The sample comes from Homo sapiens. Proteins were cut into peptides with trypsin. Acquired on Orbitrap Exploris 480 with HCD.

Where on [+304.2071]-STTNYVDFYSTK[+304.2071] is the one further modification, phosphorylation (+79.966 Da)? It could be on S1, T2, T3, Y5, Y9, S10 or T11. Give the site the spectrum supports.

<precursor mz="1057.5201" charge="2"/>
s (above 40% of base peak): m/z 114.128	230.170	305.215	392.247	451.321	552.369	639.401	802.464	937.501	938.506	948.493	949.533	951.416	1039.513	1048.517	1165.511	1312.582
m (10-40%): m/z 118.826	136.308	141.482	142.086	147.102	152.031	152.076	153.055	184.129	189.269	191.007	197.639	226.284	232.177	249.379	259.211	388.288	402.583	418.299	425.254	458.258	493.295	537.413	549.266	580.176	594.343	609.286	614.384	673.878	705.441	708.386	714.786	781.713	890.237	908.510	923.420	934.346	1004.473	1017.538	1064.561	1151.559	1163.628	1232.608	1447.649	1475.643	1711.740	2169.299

Take b3 at 594.343 and b4 at 708.386: this evidence fits Y5 and not T3. Y5 accounts for b2 at 493.295, b3 at 594.343 and b4 at 708.386, which T2 cannot do. The assignment to Y5 agrees with b1 at 392.247, b3 at 594.343 and b4 at 708.386, while the assignment to S1 does not. Position of the modification: Y5. Written out: [+304.2071]-STTNY[+79.9663]VDFYSTK[+304.2071].

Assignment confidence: 99%
Fragment matches:
* 305.215 = cleaved tag
* 392.247 = b1
* 451.321 = y1
* 493.295 = b2
* 552.369 = y2
* 594.343 = b3
* 639.401 = y3
* 708.386 = b4
* 802.464 = y4
* 923.420 = a5
* 949.533 = y5
* 951.416 = b5
* 1048.517 = precursor-H2O++
* 1064.561 = y6
* 1163.628 = y7
* 1165.511 = b7
* 1312.582 = b8
* 1447.649 = a9
* 1475.643 = b9